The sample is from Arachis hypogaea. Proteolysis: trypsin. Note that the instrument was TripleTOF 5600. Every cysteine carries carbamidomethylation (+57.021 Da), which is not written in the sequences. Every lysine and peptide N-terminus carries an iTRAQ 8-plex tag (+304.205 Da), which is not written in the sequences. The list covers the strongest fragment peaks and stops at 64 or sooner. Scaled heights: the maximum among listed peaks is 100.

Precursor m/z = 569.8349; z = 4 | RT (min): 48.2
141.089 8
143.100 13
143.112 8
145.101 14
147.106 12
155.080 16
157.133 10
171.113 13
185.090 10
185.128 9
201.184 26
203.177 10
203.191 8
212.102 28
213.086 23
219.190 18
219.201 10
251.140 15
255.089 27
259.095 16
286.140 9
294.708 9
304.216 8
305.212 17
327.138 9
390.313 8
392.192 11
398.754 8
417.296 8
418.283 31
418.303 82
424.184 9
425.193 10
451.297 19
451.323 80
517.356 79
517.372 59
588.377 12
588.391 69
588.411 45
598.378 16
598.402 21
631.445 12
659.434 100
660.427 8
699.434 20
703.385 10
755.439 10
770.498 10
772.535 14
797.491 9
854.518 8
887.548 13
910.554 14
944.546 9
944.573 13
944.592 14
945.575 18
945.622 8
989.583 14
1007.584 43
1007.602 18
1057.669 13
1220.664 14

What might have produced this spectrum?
{"LVAAIDGLPDPGGPTFK": "very high"}

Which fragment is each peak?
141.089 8 none
143.100 13 none
143.112 8 none
145.101 14 none
147.106 12 none
155.080 16 none
157.133 10 none
171.113 13 none
185.090 10 none
185.128 9 none
201.184 26 none
203.177 10 none
203.191 8 none
212.102 28 none
213.086 23 none
219.190 18 none
219.201 10 none
251.140 15 none
255.089 27 none
259.095 16 none
286.140 9 none
294.708 9 none
304.216 8 none
305.212 17 none
327.138 9 none
390.313 8 a1
392.192 11 none
398.754 8 y4++
417.296 8 none
418.283 31 none
418.303 82 b1
424.184 9 internal PDPGG
425.193 10 none
451.297 19 none
451.323 80 y1
517.356 79 none
517.372 59 b2
588.377 12 none
588.391 69 none
588.411 45 b3
598.378 16 y2
598.402 21 none
631.445 12 none
659.434 100 b4
660.427 8 none
699.434 20 y3
703.385 10 none
755.439 10 none
770.498 10 none
772.535 14 b5
797.491 9 none
854.518 8 none
887.548 13 b6
910.554 14 y6
944.546 9 none
944.573 13 b7
944.592 14 none
945.575 18 none
945.622 8 none
989.583 14 y7-H2O
1007.584 43 y7
1007.602 18 none
1057.669 13 b8
1220.664 14 none

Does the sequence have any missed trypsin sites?
None.